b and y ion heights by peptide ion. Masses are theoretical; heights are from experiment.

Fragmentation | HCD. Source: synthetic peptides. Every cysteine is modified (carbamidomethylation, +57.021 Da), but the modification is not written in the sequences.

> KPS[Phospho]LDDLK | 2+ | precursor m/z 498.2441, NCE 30
260.20 ... 100% y2
736.29 ... 47% b6
147.11 ... 46% y1
226.15 ... 38% b2
621.26 ... 8% b5
849.38 ... 8% b7
867.39 ... 8% y7
375.22 ... 5% y3

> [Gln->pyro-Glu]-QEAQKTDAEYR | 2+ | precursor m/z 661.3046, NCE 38
754.34 ... 100% y6
338.18 ... 79% y2
538.26 ... 75% y4
653.29 ... 53% y5
882.43 ... 51% y7
312.12 ... 28% b3
175.12 ... 27% y1
241.08 ... 16% b2
467.22 ... 9% y3
441.72 ... 8% y7++
669.32 ... 6% b6
1010.49 ... 5% y8
440.18 ... 3% b4
784.35 ... 3% b7
1081.53 ... 2% y9
541.27 ... 1% y9++

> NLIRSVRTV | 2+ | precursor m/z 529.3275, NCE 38
228.13 ... 100% b2
561.34 ... 65% y5
420.26 ... 63% b7++
219.13 ... 26% y2
341.22 ... 23% b3
683.42 ... 23% b6
118.09 ... 19% y1
375.24 ... 16% y3
415.76 ... 16% y7++
470.79 ... 16% b8++
474.30 ... 16% y4
497.32 ... 16% b4
584.35 ... 12% b5

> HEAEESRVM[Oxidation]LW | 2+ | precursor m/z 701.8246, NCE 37
267.11 ... 100% b2
1136.54 ... 28% y9
1265.58 ... 16% y10
205.10 ... 9% y1
338.15 ... 9% b3
543.24 ... 9% b9++
467.19 ... 8% b4
1065.50 ... 8% y8
807.42 ... 7% y6
420.19 ... 5% b7++
596.23 ... 5% b5
936.46 ... 5% y7
318.18 ... 4% y2
469.72 ... 4% b8++
839.36 ... 4% b7
599.78 ... 1% b10++
720.39 ... 1% y5
1085.47 ... 1% b9

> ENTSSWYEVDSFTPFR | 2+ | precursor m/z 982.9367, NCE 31
1260.59 ... 100% y10
1097.53 ... 77% y9
754.39 ... 60% y6
1446.67 ... 52% y11
869.42 ... 51% y7
968.48 ... 46% y8
419.24 ... 45% y3
1533.70 ... 35% y12
520.29 ... 19% y4
244.09 ... 18% b2
1620.73 ... 17% y13
175.12 ... 14% y1
667.36 ... 11% y5
345.14 ... 9% b3
1721.78 ... 8% y14

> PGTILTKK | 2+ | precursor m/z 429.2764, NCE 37
760.49 ... 100% y7
256.13 ... 78% b3
147.11 ... 76% y1
155.08 ... 75% b2
376.26 ... 68% y3
275.21 ... 67% y2
489.34 ... 55% y4
369.21 ... 37% b4
703.47 ... 29% y6
602.42 ... 24% y5
482.30 ... 9% b5
711.44 ... 6% b7

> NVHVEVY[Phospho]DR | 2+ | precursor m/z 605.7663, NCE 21
499.21 ... 100% y7++
860.35 ... 19% y6
351.18 ... 16% b3
761.29 ... 16% y5
450.25 ... 15% b4
997.41 ... 11% y7
175.12 ... 7% y1
548.74 ... 6% y8++
632.24 ... 6% y4
1036.41 ... 6% b8
533.18 ... 5% y3
579.29 ... 5% b5
214.12 ... 2% b2

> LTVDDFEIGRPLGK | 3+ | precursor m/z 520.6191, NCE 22
673.36 ... 100% y12++
723.88 ... 40% y13++
623.82 ... 25% y11++
215.14 ... 20% b2
566.31 ... 5% y10++
508.80 ... 3% y9++
678.86 ... 1% b12++

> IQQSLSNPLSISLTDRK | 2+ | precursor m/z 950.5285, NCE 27
1129.66 ... 100% y10
1330.73 ... 58% y12
719.40 ... 52% y6
919.52 ... 42% y8
829.96 ... 41% y15++
242.15 ... 39% b2
303.21 ... 27% y2
1243.70 ... 27% y11
370.21 ... 24% b3
1530.85 ... 24% y14
893.99 ... 19% y16++
1658.91 ... 17% y15
519.29 ... 16% y4
457.24 ... 14% b4
832.49 ... 14% y7
1443.82 ... 12% y13
570.32 ... 11% b5
657.36 ... 11% b6
771.40 ... 10% b7
632.37 ... 9% y5
765.93 ... 7% y14++
418.24 ... 6% y3
147.11 ... 5% y1
1032.60 ... 4% y9

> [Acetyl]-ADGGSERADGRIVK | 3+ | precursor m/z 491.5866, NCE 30
680.35 ... 100% y13++
622.84 ... 72% y12++
594.33 ... 28% y11++
229.08 ... 12% b2
565.82 ... 12% y10++
572.39 ... 7% y5
286.70 ... 6% y5++
286.10 ... 4% b3
457.78 ... 4% y8++
522.30 ... 4% y9++
147.11 ... 2% y1
663.82 ... 2% b13++
758.45 ... 2% y7
343.12 ... 1% b4
557.75 ... 1% b11++
687.41 ... 1% y6
901.36 ... 1% b9

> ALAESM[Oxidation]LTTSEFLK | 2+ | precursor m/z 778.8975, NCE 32
185.13 ... 100% b2
825.44 ... 88% y7
938.52 ... 63% y8
1172.59 ... 49% y10
724.39 ... 48% y6
256.17 ... 46% b3
147.11 ... 25% y1
407.27 ... 24% y3
1301.63 ... 24% y11
623.34 ... 23% y5
1372.67 ... 23% y12
1085.55 ... 22% y9
385.21 ... 16% b4
260.20 ... 14% y2
536.31 ... 14% y4
472.24 ... 7% b5
619.28 ... 6% b6
586.80 ... 5% y10++
686.84 ... 5% y12++
732.36 ... 4% b7
543.28 ... 2% y9++
743.38 ... 2% y13++

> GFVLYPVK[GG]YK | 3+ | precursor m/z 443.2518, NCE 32
748.44 ... 100% y5
552.31 ... 88% y3
374.72 ... 55% y5++
205.10 ... 34% b2
304.17 ... 33% b3
651.38 ... 31% y4
911.50 ... 30% y6
310.18 ... 20% y2
456.25 ... 12% y6++
147.11 ... 11% y1
417.25 ... 9% b4
580.31 ... 9% b5
677.37 ... 3% b6
1024.58 ... 3% y7

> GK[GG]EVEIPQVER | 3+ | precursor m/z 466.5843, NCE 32
628.34 ... 100% y5
314.67 ... 55% y5++
531.29 ... 29% y4
657.32 ... 29% b5
403.23 ... 24% y3
175.12 ... 11% y1
429.21 ... 11% b3
528.28 ... 9% b4
770.40 ... 6% b6
300.17 ... 5% b2
304.16 ... 5% y2
612.32 ... 3% b10++
741.43 ... 3% y6
870.47 ... 2% y7